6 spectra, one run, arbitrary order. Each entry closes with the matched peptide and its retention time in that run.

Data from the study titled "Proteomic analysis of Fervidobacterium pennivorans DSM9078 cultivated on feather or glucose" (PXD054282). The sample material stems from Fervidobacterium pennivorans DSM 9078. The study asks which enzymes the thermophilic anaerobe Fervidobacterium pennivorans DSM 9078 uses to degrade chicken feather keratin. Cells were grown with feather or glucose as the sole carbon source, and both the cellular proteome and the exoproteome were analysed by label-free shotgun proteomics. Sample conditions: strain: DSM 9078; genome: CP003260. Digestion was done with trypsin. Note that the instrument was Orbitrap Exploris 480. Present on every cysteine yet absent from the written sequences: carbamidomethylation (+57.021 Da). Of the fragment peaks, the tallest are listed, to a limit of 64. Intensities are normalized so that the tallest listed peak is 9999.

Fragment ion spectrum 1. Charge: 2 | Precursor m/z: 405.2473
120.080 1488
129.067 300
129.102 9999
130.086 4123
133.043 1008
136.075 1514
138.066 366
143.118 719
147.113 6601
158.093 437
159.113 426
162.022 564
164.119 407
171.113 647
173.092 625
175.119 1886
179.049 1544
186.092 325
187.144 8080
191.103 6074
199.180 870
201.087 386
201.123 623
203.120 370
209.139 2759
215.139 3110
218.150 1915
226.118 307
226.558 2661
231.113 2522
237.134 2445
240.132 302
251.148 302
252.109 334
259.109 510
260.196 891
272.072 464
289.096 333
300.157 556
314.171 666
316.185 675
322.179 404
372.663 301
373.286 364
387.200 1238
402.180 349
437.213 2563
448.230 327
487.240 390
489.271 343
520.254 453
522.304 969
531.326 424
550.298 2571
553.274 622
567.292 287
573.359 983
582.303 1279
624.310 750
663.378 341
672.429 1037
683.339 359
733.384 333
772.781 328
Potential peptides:
  HVAEIIK (95%)
Ions assigned: [(147.113, "y1"), (260.196, "y2"), (573.359, "y5"), (672.429, "y6"), (237.134, "b2"), (437.213, "b4"), (550.298, "b5"), (663.378, "b6"), (129.102, "y1-H2O"), (130.086, "y1-NH3"), (209.139, "a2"), (522.304, "a5"), (300.157, "int(VAE)"), (314.171, "int(AEI)")]
Retention time: 19.2 min

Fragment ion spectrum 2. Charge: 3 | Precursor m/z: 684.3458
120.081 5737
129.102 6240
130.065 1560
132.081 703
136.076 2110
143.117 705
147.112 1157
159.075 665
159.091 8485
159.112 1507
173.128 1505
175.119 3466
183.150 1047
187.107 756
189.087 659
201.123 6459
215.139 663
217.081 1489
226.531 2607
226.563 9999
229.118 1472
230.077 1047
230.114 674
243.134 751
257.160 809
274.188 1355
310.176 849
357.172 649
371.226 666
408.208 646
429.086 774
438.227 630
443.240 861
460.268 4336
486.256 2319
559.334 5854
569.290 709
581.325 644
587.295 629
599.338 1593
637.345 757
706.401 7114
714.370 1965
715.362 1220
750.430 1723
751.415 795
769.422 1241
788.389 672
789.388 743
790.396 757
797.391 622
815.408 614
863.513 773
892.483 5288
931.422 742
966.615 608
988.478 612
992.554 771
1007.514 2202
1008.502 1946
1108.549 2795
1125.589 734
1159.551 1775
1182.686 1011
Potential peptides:
  DIKELDTQTDWFVWVR (99%)
Ions assigned: [(175.119, "y1"), (274.188, "y2"), (460.268, "y3"), (559.334, "y4"), (706.401, "y5"), (892.483, "y6"), (1007.514, "y7"), (1108.549, "y8"), (229.118, "b2"), (486.256, "b4"), (599.338, "b5"), (714.370, "b6"), (815.408, "b7"), (408.208, "b7^2"), (1159.551, "b10"), (257.160, "y2-NH3"), (443.240, "y3-NH3"), (438.227, "y6-NH3^2"), (581.325, "b5-H2O"), (797.391, "b7-H2O"), (201.123, "a2"), (189.087, "int(DT-CO)"), (215.139, "int(EL-CO)"), (217.081, "int(DT)"), (230.114, "int(TQ)"), (243.134, "int(EL)"), (371.226, "int(IKE)"), (120.081, "imm F"), (159.091, "imm W")]
Retention time: 98.5 min

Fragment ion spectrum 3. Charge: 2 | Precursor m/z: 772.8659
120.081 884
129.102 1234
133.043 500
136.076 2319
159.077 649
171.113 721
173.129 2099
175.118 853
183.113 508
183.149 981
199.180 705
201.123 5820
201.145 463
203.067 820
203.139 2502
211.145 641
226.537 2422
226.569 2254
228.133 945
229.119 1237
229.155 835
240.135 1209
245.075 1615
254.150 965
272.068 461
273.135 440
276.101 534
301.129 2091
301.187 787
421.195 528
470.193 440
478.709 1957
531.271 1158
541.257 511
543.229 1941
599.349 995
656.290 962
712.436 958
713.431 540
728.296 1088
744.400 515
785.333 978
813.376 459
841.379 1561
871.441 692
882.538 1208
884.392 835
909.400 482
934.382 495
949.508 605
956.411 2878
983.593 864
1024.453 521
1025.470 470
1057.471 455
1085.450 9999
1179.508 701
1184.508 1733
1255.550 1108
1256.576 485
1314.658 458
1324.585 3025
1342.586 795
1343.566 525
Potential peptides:
  YHPDTNLDEVASLA (99%)
Ions assigned: [(203.139, "y2"), (301.129, "b2"), (728.296, "b6"), (841.379, "b7"), (421.195, "b7^2"), (956.411, "b8"), (478.709, "b8^2"), (1085.450, "b9"), (543.229, "b9^2"), (1184.508, "b10"), (1255.550, "b11"), (1342.586, "b12"), (470.193, "b8-NH3^2"), (1324.585, "b12-H2O"), (273.135, "a2"), (159.077, "int(AS)"), (171.113, "int(VA)"), (173.129, "int(SL-CO)"), (183.113, "int(SL-H2O)"), (201.123, "int(SL)"), (228.133, "int(NL)"), (229.119, "int(LD)"), (245.075, "int(DE)"), (541.257, "int(PDTNL)"), (656.290, "int(PDTNLD)"), (136.076, "imm Y")]
Retention time: 70.1 min

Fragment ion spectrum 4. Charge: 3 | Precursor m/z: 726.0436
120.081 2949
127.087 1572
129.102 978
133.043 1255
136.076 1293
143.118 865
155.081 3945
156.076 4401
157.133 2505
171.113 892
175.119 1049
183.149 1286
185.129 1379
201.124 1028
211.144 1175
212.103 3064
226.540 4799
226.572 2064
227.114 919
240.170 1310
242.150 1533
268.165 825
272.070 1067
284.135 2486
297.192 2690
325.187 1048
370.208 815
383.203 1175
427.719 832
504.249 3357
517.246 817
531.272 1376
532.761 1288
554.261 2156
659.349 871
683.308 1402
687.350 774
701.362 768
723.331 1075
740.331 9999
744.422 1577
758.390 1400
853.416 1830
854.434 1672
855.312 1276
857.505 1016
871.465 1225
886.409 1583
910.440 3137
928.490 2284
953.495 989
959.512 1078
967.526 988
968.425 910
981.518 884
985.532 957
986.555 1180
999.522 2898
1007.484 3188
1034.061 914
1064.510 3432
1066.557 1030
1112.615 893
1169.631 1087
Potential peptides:
  AIGAGLAM(+15.99)GIGAIGPGIGEGNVGAH (99%)
Ions assigned: [(156.076, "y1"), (227.114, "y2"), (284.135, "y3"), (383.203, "y4"), (554.261, "y6"), (683.308, "y7"), (740.331, "y8"), (853.416, "y9"), (910.440, "y10"), (1007.484, "y11"), (504.249, "y11^2"), (1064.510, "y12"), (532.761, "y12^2"), (185.129, "b2"), (242.150, "b3"), (370.208, "b5"), (701.362, "b8"), (758.390, "b9"), (871.465, "b10"), (928.490, "b11"), (999.522, "b12"), (1112.615, "b13"), (1169.631, "b14"), (981.518, "b12-H2O"), (157.133, "a2"), (127.087, "int(GP-CO)"), (143.118, "int(IG-CO)"), (155.081, "int(GP)"), (171.113, "int(IG)"), (212.103, "int(GPG)"), (268.165, "int(IGP)"), (325.187, "int(IGPG)")]
Retention time: 81.9 min

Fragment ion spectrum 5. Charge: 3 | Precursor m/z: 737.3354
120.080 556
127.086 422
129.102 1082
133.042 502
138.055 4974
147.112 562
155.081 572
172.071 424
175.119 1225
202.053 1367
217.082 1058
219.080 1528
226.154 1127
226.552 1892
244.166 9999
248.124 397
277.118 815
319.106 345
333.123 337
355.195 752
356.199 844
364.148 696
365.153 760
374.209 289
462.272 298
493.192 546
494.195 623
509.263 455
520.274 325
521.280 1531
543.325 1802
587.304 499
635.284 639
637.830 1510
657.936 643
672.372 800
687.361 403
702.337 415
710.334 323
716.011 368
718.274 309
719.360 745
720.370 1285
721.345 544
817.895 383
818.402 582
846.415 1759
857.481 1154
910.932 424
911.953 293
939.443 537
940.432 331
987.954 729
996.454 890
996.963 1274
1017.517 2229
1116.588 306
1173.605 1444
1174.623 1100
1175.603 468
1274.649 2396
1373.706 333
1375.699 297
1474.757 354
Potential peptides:
  AM(+15.99)NGEGCTVTGVCGKEPTVAR (99%)
Ions assigned: [(175.119, "y1"), (543.325, "y5"), (672.372, "y6"), (857.481, "y8"), (1017.517, "y9"), (509.263, "y9^2"), (1116.588, "y10"), (1173.605, "y11"), (587.304, "y11^2"), (1274.649, "y12"), (637.830, "y12^2"), (1373.706, "y13"), (687.361, "y13^2"), (1474.757, "y14"), (817.895, "y15^2"), (846.415, "y16^2"), (910.932, "y17^2"), (939.443, "y18^2"), (996.454, "y19^2"), (219.080, "b2"), (333.123, "b3"), (987.954, "y19-NH3^2"), (155.081, "b2-CH4SO"), (319.106, "int(M(+15.99)NG)"), (355.195, "int(KEP)"), (133.042, "imm C(cam)"), (818.402, "y15^2+i"), (996.963, "y19^2+i")]
Retention time: 29.3 min

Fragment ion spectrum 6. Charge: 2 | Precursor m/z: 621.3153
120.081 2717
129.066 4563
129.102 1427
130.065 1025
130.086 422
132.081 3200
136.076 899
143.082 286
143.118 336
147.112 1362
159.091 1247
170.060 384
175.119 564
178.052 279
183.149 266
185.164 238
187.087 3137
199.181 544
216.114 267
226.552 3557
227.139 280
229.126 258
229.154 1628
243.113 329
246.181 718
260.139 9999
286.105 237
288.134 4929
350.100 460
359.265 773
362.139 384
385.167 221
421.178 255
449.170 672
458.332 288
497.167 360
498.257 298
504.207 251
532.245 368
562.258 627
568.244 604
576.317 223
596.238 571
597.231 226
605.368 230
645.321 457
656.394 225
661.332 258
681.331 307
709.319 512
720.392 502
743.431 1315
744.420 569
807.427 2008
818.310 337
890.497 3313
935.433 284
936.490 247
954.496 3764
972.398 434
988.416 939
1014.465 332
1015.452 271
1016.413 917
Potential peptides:
  TWFSDM(+15.99)VLVK (99%)
Ions assigned: [(147.112, "y1"), (246.181, "y2"), (359.265, "y3"), (458.332, "y4"), (605.368, "y5"), (720.392, "y6"), (807.427, "y7"), (954.496, "y8"), (288.134, "b2"), (129.102, "y1-H2O"), (130.086, "y1-NH3"), (229.154, "y2-NH3"), (656.394, "y6-CH4SO"), (743.431, "y7-CH4SO"), (890.497, "y8-CH4SO"), (936.490, "y8-H2O"), (260.139, "a2"), (350.100, "int(SDM(+15.99))"), (362.139, "int(DM(+15.99)V)"), (449.170, "int(SDM(+15.99)V)"), (497.167, "int(FSDM(+15.99))"), (120.081, "imm F"), (159.091, "imm W")]
Retention time: 75.1 min